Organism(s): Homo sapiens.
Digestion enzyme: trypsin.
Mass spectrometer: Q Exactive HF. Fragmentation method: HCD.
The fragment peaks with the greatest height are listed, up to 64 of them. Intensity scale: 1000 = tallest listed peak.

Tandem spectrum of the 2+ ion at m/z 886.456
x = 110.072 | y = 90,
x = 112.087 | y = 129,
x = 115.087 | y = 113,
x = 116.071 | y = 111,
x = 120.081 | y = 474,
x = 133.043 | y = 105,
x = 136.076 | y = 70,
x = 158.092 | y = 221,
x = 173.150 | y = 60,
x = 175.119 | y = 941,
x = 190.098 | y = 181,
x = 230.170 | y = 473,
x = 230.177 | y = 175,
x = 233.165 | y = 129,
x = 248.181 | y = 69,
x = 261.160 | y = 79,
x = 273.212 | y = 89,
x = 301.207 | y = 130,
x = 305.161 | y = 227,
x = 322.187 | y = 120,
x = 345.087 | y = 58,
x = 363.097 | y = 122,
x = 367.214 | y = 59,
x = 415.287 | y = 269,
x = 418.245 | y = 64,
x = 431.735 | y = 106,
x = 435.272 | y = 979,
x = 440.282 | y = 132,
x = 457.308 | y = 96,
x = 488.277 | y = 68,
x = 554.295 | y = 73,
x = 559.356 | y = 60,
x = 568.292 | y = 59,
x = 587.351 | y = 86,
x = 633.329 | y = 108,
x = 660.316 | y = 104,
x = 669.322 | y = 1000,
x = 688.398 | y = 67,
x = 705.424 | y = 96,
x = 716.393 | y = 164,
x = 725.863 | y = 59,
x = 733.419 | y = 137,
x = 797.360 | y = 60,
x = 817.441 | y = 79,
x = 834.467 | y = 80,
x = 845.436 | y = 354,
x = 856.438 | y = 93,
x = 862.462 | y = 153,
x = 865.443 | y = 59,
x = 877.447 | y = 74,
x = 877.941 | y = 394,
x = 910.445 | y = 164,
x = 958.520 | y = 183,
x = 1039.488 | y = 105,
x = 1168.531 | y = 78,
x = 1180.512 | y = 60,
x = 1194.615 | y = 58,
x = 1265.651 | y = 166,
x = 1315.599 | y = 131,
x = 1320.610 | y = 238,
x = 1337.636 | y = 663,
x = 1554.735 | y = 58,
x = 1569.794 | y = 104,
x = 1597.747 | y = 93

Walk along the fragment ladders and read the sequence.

The precursor ion at m/z 886.456 carries charge 2+, so its neutral mass is 1770.897 Da.

y series (read from the C-terminus; start 19.018, water plus a proton):
y1 175.119: +156.101 = R
y2 322.187: +147.068 = F
y3 435.272: +113.085 = L/I
y? 797.360: +362.088 = an unassigned stretch
y? 910.445: +113.085 = L/I
y? 1039.488: +129.043 = E
y? 1168.531: +129.043 = E
y? 1315.599: +147.068 = F
From: last y ion; to: whole peptide (MH+); difference: 456.31 = a gap that may be A + R, or L/I + N, or Q + V, after taking off the terminal +229.16 (this step gives no order)

b series, N-terminal residue first, counted from a proton (1.007):
b1 301.207: +300.200 = A with the terminal +229.16
b2 457.308: +156.101 = R
b4 733.419: +276.111 = a gap that may be E + F (this step gives no order)
b5 862.462: +129.043 = E
b? 1337.636: +475.174 = an unassigned stretch
The last b ion falls 416.26 short of MH+ minus water, which corresponds to an unassigned stretch

From these steps alone: [TMT6plex]-ARFEEL[gap 362.088]LFR. L stands for leucine or isoleucine, which have the same mass.

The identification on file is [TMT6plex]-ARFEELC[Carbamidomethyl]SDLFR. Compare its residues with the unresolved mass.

362.088 = C[Carbamidomethyl]SD (calculated 362.090)
Calculated mass 1770.893 Da; observed 1770.897 Da.

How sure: 0.99
Assignments:
immonium R-NH3	112.087
immonium F	120.081
immonium C(cam)	133.043
y(1)-NH3	158.092
y(1)	175.119
intact tag	230.170
int LF-CO	233.165
int LF	261.160
a(1)	273.212
b(1)	301.207
y(2)-NH3	305.161
y(2)	322.187
int C[Carbamidomethyl]SD-H2O	345.087
int C[Carbamidomethyl]SD	363.097
y(3)-NH3	418.245
y(3)	435.272
b(2)-NH3	440.282
b(2)	457.308
b(6)++	488.277
b(7)++	568.292
b(3)-NH3	587.351
b(9)-H2O++	660.316
b(9)++	669.322
a(4)	705.424
b(4)-NH3	716.393
b(10)++	725.863
b(4)	733.419
y(6)	797.360
a(5)	834.467
b(5)-NH3	845.436
b(5)	862.462
precursor-H2O++	877.447
precursor-NH3++	877.941
y(7)	910.445
b(6)-NH3	958.520
y(8)	1039.488
y(9)	1168.531
y(10)	1315.599
b(9)-NH3	1320.610
b(9)	1337.636